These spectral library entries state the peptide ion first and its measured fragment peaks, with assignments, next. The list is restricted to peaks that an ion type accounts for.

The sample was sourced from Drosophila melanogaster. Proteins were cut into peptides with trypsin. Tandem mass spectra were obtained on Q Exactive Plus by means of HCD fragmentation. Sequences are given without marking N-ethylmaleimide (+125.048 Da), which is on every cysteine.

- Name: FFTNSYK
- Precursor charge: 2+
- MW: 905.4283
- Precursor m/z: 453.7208
74.061,15 <imm T>
84.081,27 <imm K-NH3>
87.056,4 <imm N>
120.081,100 <imm F>
129.102,25 <y1-H2O>
130.087,6 <y1-NH3>
136.076,13 <imm Y>
147.113,13 <y1>
267.149,27 <a2>
295.144,6 <b2>
303.130,2 <internal-TNS>
310.176,2 <y2>
371.183,2 <y6-H2O²⁺>
397.208,3 <y3>
444.718,2 <precursor-H2O²⁺>
511.252,3 <y4>
594.290,1 <y5-H2O>
612.299,28 <y5>
741.358,3 <y6-H2O>
759.367,11 <y6>
$$$$
Confidence: very high, 99%

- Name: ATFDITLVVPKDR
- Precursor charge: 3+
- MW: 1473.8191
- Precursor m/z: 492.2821
120.081,100 <imm F>
145.097,45 <a2>
155.081,4 <b2-H2O>
173.092,31 <b2>
175.119,28 <y1>
187.144,11 <internal-IT-CO>
197.129,6 <internal-VP>
201.124,12 <internal-DI-CO>
215.139,13 <internal-IT>
229.119,7 <internal-DI>
235.108,9 <internal-FD-CO>
258.151,8 <y4²⁺>
263.103,18 <internal-FD>
299.172,7 <y5-NH3²⁺>
302.150,4 <b3-H2O>
307.685,4 <y5²⁺>
312.155,9 <internal-DIT-H2O>
314.208,7 <internal-TLV>
330.166,7 <internal-DIT>
357.219,4 <y6²⁺>
364.150,7 <internal-TFD>
376.187,6 <internal-FDI>
413.761,5 <y7²⁺>
443.250,6 <internal-DITL>
464.285,23 <y8²⁺>
477.235,9 <internal-TFDI>
515.294,62 <y4>
520.827,13 <y9²⁺>
578.341,20 <y10²⁺>
597.336,30 <y5-NH3>
614.363,41 <y5>
651.875,23 <y11²⁺>
713.431,54 <y6>
826.516,22 <y7>
927.563,24 <y8>
1040.645,4 <y9>
$$$$
Confidence: high, 95%